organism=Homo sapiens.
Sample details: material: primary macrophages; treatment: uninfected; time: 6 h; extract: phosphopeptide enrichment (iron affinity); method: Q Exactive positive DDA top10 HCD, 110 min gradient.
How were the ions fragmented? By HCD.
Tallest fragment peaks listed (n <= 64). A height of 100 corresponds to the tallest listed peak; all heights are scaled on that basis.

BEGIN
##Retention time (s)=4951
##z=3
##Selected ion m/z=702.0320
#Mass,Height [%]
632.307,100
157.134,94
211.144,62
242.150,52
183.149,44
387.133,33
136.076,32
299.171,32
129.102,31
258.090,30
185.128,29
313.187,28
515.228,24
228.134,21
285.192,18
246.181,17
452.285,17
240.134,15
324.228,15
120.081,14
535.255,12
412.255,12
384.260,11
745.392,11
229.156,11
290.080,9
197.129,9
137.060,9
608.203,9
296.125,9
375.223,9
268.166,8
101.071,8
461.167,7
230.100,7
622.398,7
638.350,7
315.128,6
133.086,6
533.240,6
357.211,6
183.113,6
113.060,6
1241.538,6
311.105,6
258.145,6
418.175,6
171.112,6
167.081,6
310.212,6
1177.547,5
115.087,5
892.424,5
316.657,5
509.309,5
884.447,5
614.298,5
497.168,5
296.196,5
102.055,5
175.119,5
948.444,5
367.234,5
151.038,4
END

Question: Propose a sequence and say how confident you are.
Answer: AIGAVPLIQGEYM[+15.9949]IPC[+57.0215]EKV
Confidence: secure, 99%
Other contenders: n/a

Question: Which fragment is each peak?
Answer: Imm-Q 101.071, Imm-E 102.055, Imm-Y 136.076, a(2) 157.134, internal IG 171.112, internal PL-CO 183.149, b(2) 185.128, internal VP 197.129, internal PL 211.144, internal GAV 228.134, y(2)-NH3 229.156, internal EK-H2O 240.134, b(3) 242.150, y(2) 246.181, internal PC[+57.0215] 258.090, internal EK 258.145, internal AVP 268.166, a(4) 285.192, internal C[+57.0215]E 290.080, internal IQG 299.171, internal VPL 310.212, internal YM[+15.9949] 311.105, b(4) 313.187, internal QGE 315.128, y(5)(2+) 316.657, internal PLI 324.228, y(3)-H2O 357.211, y(3) 375.223, a(5) 384.260, internal PC[+57.0215]E 387.133, b(5) 412.255, internal C[+57.0215]EK 418.175, internal PLIQ 452.285, internal GEYM[+15.9949] 497.168, b(6) 509.309, internal PC[+57.0215]EK 515.228, y(4) 535.255, y(5)-H2O 614.298, b(7) 622.398, y(5) 632.307, internal PLIQGE 638.350, y(6) 745.392, y(7) 892.424

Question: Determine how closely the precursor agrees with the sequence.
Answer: Theoretical m/z 702.0321; mass error -0.1 ppm.